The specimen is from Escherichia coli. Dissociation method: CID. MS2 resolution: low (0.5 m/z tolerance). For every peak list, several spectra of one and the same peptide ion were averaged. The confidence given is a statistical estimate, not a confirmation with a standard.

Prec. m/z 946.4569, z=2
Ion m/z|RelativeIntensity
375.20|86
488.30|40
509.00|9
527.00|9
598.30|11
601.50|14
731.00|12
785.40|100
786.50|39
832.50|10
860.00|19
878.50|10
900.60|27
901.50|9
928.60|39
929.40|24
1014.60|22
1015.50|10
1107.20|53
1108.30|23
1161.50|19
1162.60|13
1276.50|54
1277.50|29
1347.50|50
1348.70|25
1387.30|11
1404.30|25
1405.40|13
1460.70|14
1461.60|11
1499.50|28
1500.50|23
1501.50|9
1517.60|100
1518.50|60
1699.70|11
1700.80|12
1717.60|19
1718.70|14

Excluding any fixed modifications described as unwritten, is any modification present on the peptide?
Yes. Modification(s): oxidation on M9.

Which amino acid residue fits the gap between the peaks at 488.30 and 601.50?
The residue mass of leucine or isoleucine (L/I) is 113.08, which matches the gap of 113.20.

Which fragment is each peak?
375.20 y3
488.30 y4
601.50 y5
785.40 y7
900.60 y8
1014.60 y9
1161.50 y10
1276.50 y11
1347.50 y12
1460.70 y13
878.50 b9
1107.20 b11
1404.30 b14
1517.60 b15
1717.60 b17
527.00 b6-H2O
598.30 b7-H2O
1499.50 b15-H2O
1699.70 b17-H2O
1700.80 b17-NH3
731.00 y13²⁺ or b8
786.50 y7 13C
901.50 y8 13C
1015.50 y9 13C
1108.30 b11 13C
1162.60 y10 13C
1277.50 y11 13C
1348.70 y12 13C
1405.40 b14 13C
1461.60 y13 13C
1500.50 b15-H2O 13C
1518.50 b15 13C
1718.70 b17 13C

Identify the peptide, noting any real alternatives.
SADASLADM[Oxidation]NDPSLITVR
Conf.: high

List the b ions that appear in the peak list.
b9, b11, b14, b15 and b17.

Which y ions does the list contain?
y3, y4, y5, y7, y8, y9, y10, y11, y12 and y13.